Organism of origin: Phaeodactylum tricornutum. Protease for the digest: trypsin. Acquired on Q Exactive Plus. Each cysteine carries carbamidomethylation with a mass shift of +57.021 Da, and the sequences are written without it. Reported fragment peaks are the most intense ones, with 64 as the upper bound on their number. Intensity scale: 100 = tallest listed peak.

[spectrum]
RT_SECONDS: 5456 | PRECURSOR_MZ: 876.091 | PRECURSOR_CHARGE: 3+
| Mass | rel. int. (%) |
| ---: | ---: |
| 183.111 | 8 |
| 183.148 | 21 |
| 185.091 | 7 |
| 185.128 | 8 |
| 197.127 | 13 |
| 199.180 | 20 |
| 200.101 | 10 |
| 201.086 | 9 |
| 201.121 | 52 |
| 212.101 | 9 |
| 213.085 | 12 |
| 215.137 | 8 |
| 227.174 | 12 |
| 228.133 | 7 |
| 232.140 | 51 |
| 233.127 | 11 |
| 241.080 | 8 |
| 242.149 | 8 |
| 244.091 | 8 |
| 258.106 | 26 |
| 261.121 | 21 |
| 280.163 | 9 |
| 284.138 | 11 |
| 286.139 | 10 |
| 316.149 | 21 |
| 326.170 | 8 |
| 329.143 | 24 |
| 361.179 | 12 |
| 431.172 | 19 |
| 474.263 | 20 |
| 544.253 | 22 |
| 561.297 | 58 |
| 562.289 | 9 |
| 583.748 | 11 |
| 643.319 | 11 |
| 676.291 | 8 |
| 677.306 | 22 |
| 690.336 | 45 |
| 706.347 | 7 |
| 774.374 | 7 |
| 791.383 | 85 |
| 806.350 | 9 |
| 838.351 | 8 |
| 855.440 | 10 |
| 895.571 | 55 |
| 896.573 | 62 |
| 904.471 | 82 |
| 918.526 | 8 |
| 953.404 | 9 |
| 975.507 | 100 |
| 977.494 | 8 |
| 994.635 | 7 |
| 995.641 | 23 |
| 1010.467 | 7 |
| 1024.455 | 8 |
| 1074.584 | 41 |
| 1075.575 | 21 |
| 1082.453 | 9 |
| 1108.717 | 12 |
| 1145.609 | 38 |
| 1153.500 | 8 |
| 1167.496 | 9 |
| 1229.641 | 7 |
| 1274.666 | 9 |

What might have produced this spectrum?
SLDPYTEFEAAQEAVALTESIEGR
Probability: 99%
Lower-ranked matches: none in contention

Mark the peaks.
| m/z | ion |
|---|---|
| 183.111 | b2-H2O |
| 185.091 | DP-CO internal |
| 185.128 | AL internal |
| 197.127 | LT-H2O internal |
| 200.101 | AQ internal |
| 201.086 | EA internal |
| 201.121 | b2 |
| 213.085 | DP internal |
| 215.137 | LT internal |
| 232.140 | y2 |
| 233.127 | PY-CO internal |
| 242.149 | AVA internal |
| 258.106 | QE internal |
| 261.121 | PY internal |
| 316.149 | b3 |
| 326.170 | LDP internal |
| 329.143 | AQE internal |
| 361.179 | y3 |
| 474.263 | y4 |
| 561.297 | y5 |
| 677.306 | b6 |
| 690.336 | y6 |
| 791.383 | y7 |
| 806.350 | b7 |
| 904.471 | y8 |
| 953.404 | b8 |
| 975.507 | y9 |
| 1074.584 | y10 |
| 1082.453 | b9 |
| 1145.609 | y11 |
| 1153.500 | b10 |
| 1274.666 | y12 |

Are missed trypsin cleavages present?
Missed sites: 0.

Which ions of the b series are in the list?
b2, b3, b6, b7, b8, b9 and b10.

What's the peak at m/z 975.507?
At m/z 975.507 the ion is y9, which denotes the last 9 residues (ALTESIEGR), charge 1+.